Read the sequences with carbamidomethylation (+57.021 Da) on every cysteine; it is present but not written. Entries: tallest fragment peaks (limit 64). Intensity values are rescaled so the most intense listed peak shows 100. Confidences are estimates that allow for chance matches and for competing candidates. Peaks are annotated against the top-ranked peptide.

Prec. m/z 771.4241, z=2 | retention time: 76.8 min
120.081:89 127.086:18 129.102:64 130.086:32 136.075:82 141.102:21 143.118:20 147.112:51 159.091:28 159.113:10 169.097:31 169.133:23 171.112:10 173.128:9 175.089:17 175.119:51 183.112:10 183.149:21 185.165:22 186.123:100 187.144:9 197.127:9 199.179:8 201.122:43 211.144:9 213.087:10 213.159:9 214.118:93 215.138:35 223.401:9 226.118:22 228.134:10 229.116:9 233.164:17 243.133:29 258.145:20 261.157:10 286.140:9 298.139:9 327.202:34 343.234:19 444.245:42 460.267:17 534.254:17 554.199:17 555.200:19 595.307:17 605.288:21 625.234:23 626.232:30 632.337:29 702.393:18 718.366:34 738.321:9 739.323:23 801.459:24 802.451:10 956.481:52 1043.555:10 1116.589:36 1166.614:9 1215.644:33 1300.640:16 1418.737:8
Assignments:
129.102 y1-H2O
130.086 y1-NH3
147.112 y1
186.123 a2
214.118 b2
258.145 y2-NH3
286.140 int. N(deam)GL
327.202 b3
534.254 y5
605.288 y6
718.366 y7
1116.589 y11
1215.644 y12
Proposed peptide: NVIVN(deam)GLILASDGQK 98%
Elemental formula: C67H116N18O23; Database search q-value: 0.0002; Protein: Isoleucine--tRNA ligase, cytoplasmic (Iars1, Q8BU30); Residues: 586-600; Species: Mus musculus

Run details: The origin of the sample is Mus musculus. Recorded for this sample: material: male germ cells; fraction: fraction 2. Proteins were proteolysed with trypsin. MS/MS on Q Exactive HF, fragmentation by HCD.